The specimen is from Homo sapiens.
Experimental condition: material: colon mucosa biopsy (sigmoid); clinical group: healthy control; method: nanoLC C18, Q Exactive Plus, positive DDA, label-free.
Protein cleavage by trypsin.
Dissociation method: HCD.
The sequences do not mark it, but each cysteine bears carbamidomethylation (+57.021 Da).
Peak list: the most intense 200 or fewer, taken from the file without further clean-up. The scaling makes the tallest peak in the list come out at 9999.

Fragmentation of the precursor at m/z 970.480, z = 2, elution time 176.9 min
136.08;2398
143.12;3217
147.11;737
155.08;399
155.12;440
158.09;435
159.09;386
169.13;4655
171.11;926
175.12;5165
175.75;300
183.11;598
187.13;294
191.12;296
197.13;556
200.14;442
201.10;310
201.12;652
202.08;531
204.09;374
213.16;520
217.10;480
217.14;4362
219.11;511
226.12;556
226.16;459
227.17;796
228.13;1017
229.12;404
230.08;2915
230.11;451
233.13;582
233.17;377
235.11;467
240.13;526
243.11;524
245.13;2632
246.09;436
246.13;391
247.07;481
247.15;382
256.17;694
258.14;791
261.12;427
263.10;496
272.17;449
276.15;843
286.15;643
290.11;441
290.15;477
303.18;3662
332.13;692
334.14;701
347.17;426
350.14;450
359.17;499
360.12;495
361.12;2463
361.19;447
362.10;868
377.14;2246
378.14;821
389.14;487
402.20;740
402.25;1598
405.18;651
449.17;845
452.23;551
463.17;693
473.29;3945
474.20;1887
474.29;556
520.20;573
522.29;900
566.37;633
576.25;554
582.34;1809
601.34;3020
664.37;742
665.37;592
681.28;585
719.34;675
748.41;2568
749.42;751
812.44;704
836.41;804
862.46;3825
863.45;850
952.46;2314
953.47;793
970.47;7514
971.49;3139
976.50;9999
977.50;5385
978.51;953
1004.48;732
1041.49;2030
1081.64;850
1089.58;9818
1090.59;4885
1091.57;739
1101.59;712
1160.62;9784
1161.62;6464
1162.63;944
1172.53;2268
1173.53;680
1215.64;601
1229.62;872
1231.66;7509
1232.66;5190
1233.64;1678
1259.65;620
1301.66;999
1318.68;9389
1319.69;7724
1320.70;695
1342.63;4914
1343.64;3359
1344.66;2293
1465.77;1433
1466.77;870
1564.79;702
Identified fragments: 175.12: y1+ +R, 303.18: y2+ +Q, 402.25: y3+ +V, 473.29: y4+ +A, 601.34: y5+ +Q, 748.41: y6+ +F, 862.46: y7+ +N, 976.50: y8+ +N, 1089.58: y9+ +L, 1160.62: y10+ +A, 1231.66: y11+ +A, 1318.68: y12+ +S, 1465.77: y13+ +F, 245.13: b2+ +LM, 359.17: b3+ +N, 474.20: b4+ +D, 158.09: y1-NH3+, 286.15: y2-NH3+, 1301.66: y12-NH3+, 217.14: a2+, 143.12: internal AV-CO, 171.11: internal AV, 200.14: internal LN-CO, 202.08: internal ND-CO, 217.10: internal FS-H2O, 228.13: internal LN, 230.08: internal ND, 230.11: internal SAA, 235.11: internal FS, 256.17: internal AAL, 263.10: internal DF, 332.13: internal DFS-H2O, 347.17: internal FQA, 350.14: internal DFS, 361.12: internal MND, 377.14: internal NDF, 474.29: y4+ 13C, 749.42: y6+ 13C, 977.50: y8+ 13C, 978.51: y8+ 13C2, 1090.59: y9+ 13C, 1161.62: y10+ 13C, 1162.63: y10+ 13C2, 1232.66: y11+ 13C, 1319.69: y12+ 13C, 1320.70: y12+ 13C2, 1466.77: y13+ 13C
What it could be:
- LMNDFSAALNNFQAVQR selected as M+1 - 0.90
Modifications: none
Elemental formula: C84H131N25O26S
From protein: Syntaxin-12 (STX12, Q86Y82)
Residues: 106-122
Organism: Homo sapiens
Neutral mass: 1938.945 Da (M+1 peak)